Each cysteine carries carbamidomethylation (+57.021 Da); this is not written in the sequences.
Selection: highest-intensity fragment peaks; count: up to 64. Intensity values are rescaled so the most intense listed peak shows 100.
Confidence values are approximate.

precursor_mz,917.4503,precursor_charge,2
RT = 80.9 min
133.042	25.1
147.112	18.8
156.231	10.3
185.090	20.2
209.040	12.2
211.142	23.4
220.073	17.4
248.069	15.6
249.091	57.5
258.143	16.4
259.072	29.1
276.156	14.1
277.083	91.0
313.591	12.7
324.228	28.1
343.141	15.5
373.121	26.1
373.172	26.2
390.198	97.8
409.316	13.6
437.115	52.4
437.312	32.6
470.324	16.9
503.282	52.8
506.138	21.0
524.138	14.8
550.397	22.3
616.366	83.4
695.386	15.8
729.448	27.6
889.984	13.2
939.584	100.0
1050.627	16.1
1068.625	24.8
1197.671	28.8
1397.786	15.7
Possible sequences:
1. M(ox)ECSLEEPLILINEK | 0.99
PTMs: oxidation on M1 | Calculated mass: 1832.8900 Da | Precursor mass error: -2.1 ppm | Cleavages seen: 11 of 14 | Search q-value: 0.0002 | Source protein: Chaperonin GroEL (groEL, A0A0K2G9S5) | Organism: Nitrospira moscoviensis | Stretches of unproven order: M1-E2, S4-L5, P8-L9
Peak assignments:
immonium C(cam) 133.042
y1 147.112
internal PL 211.142
internal CS-CO 220.073
internal CS 248.069
a2 249.091
y2-H2O 258.143
b2-H2O 259.072
y2 276.156
b2 277.083
internal PLI 324.228
y3-NH3 373.172
y3 390.198
b3 437.115
internal PLIL 437.312
y4 503.282
b4-H2O 506.138
internal PLILI 550.397
y5 616.366
y6 729.448
y8 939.584
y9-H2O 1050.627
y9 1068.625
y10 1197.671
y12 1397.786

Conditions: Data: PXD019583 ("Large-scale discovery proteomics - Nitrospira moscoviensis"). The sample was obtained from Nitrospira moscoviensis. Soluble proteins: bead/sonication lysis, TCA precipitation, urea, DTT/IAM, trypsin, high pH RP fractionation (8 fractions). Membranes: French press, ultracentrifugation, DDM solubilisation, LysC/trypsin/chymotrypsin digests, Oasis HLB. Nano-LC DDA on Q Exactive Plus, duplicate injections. Sample conditions: run type: fraction series; strain: M-1; genome: NZ_CP011801.1; material: cells; medium: NOB mineral salts medium with nitrite; setting: membrane bioreactor, steady state; extract: soluble protein fraction, high pH reversed-phase fractionated; fraction: high pH fraction 3. Digestion enzyme: trypsin.